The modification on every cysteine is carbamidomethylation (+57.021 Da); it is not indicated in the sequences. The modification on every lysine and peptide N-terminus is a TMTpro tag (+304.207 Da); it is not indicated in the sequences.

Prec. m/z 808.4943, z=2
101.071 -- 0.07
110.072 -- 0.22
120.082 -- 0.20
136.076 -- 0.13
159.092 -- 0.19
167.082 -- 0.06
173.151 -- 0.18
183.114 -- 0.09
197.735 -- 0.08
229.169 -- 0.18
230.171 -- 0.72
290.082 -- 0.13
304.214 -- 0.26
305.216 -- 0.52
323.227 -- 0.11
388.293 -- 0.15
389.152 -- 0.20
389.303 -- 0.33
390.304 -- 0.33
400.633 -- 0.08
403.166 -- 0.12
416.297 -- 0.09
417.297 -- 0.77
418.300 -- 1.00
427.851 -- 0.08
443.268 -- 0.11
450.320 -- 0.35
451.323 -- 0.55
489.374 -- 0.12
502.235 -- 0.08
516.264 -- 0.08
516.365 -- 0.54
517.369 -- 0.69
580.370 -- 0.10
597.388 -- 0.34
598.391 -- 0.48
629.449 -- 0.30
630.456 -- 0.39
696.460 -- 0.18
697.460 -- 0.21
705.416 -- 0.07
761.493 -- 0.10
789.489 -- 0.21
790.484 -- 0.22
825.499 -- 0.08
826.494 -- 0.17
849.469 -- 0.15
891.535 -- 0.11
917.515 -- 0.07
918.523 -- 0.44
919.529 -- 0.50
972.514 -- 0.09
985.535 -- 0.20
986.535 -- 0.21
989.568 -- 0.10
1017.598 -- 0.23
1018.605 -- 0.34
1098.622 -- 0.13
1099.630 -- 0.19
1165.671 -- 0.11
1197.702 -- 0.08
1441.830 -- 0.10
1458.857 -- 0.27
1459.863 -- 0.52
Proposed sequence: LVLCEVFK
How sure: 0.99
Modifications: only the fixed ones
Formula: C63[13C]14H128N12[15N]4O18S
Calculated monoisotopic mass: 1614.9664 Da
Intensity explained: 44%
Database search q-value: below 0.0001
Measured neutral mass: 1614.974 Da
Residues the ladder does not order: none
Marked peaks:
418.300 → b1
517.369 → b2
451.323 → y1
305.216 → intact tag
919.529 → b5
598.391 → y2
630.456 → b3
1018.605 → b6
390.304 → a1
790.484 → b4
697.460 → y3
986.535 → y5
389.152 → internal CEV
120.082 → imm F
1099.630 → y6
826.494 → y4
489.374 → a2
403.166 → internal LCE
891.535 → a5
1165.671 → b7
502.235 → internal VLCE

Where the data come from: Species of origin: Mus musculus. Recorded for this sample: material: medial prefrontal cortex. For digestion, trypsin was used. Spectra from Orbitrap Fusion Lumos.